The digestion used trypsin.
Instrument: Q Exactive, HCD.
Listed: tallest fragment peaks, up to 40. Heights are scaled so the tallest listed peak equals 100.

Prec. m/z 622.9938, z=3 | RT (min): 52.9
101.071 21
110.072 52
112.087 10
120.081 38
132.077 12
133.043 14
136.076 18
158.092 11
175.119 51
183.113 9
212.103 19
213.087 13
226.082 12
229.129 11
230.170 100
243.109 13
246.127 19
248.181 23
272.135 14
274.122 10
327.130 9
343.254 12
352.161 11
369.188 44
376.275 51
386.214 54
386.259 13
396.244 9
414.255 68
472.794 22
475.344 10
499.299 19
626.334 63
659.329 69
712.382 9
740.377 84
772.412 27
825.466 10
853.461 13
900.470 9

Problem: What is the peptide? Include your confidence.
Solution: [+229.1629]-PSPDNLNQIC[+57.0215]LPNR
Chance of being right: 99%

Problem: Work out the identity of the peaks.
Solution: {"Q immonium": 101.071, "R-NH3 immonium": 112.087, "C(cam) immonium": 133.043, "y1-NH3": 158.092, "y1": 175.119, "internal PN": 212.103, "internal PD": 213.087, "tag ion": 230.170, "internal NQ": 243.109, "internal IC[+57.0215]-CO": 246.127, "y2-NH3": 272.135, "internal IC[+57.0215]": 274.122, "internal PDN": 327.130, "y3-NH3": 369.188, "y3": 386.214, "a2": 386.259, "b2-H2O": 396.244, "b2": 414.255, "y4": 499.299, "b4": 626.334, "y5": 659.329, "a5": 712.382, "b5": 740.377, "y6": 772.412, "a6": 825.466, "b6": 853.461, "y7": 900.470}

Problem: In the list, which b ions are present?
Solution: b2, b4, b5 and b6.

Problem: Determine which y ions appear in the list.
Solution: y1, y3, y4, y5, y6 and y7.

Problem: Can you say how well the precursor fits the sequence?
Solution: The error is -1.3 ppm relative to the theoretical m/z of 622.9946.

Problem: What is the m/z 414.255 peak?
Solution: That peak, m/z 414.255, is b2: the first 2 residues (PS), charge 1+.